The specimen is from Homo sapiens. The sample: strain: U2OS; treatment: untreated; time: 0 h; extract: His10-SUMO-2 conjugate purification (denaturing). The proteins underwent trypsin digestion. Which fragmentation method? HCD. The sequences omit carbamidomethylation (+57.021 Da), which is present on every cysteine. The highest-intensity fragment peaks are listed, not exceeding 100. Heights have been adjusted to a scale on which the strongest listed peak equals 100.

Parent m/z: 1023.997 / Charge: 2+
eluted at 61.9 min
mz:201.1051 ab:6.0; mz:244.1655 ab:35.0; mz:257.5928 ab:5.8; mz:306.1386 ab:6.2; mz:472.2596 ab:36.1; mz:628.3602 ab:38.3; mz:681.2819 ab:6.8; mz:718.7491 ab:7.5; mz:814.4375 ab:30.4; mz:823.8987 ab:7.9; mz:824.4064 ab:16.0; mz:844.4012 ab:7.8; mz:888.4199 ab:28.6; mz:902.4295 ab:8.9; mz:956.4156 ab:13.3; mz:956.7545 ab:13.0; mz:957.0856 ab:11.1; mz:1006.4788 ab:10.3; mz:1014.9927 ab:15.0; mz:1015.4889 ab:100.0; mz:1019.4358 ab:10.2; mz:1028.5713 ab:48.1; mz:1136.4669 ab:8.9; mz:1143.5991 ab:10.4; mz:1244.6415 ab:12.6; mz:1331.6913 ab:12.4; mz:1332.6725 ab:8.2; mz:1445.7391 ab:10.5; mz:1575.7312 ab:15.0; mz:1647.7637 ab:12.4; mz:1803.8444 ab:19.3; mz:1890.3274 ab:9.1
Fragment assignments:
y2: 244.1655
y4: 472.2596
y5: 628.3602
y6: 814.4375
y8: 1028.5713
y9: 1143.5991
y10: 1244.6415
y11: 1331.6913
y12: 1445.7391
y14(2+): 823.8987
y15(2+): 888.4199
b10: 1019.4358
b14: 1575.7312
b16: 1803.8444
b16(2+): 902.4295
p-H2O(2+): 1014.9927
p-NH3(2+): 1015.4889
Top candidate: TGLENSNSTDTLWRPMPK
ID confidence: 99%
PTMs: none; Chemical formula: C87H139N25O30S; Protein: MAX gene-associated protein (MGA, Q8IWI9); Position in protein: 2971-2988; Taxon: Homo sapiens; Observed mass: 2045.979 Da